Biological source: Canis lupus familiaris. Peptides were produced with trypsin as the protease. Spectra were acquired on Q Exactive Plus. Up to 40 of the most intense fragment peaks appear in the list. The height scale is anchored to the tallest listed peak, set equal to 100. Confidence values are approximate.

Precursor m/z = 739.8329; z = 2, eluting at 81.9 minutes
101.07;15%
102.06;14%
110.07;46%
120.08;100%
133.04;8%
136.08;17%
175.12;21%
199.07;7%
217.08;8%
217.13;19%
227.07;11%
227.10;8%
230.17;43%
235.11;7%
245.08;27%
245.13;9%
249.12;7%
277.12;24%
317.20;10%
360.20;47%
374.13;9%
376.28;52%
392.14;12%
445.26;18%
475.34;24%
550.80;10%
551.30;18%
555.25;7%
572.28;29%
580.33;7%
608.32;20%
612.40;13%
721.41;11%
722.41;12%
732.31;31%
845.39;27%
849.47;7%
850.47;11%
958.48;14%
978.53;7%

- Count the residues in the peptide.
  Number of residues: 12.

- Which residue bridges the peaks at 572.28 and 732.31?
  Delta = 160.03; match: cysteine (C) with carbamidomethylation (residue mass 160.03).

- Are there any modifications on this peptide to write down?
  Yes, this peptide has carbamidomethylation on C7.

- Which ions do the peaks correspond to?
  immonium F = 120.08, y3 = 360.20, y6 = 732.31, y5 = 572.28, b2 = 245.08, y7 = 845.39, int(FE) = 277.12, y1 = 175.12, immonium Q = 101.07, y8 = 958.48, a1 = 102.06, b3 = 392.14, b2-H2O = 227.07, b3-H2O = 374.13, a2 = 217.08, immonium C(cam) = 133.04, int(FE-CO) = 249.12, y5-NH3 = 555.25

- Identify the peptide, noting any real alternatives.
  EDFELLC(cam)PDGQR (very high)

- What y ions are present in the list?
  y1, y3, y5, y6, y7 and y8.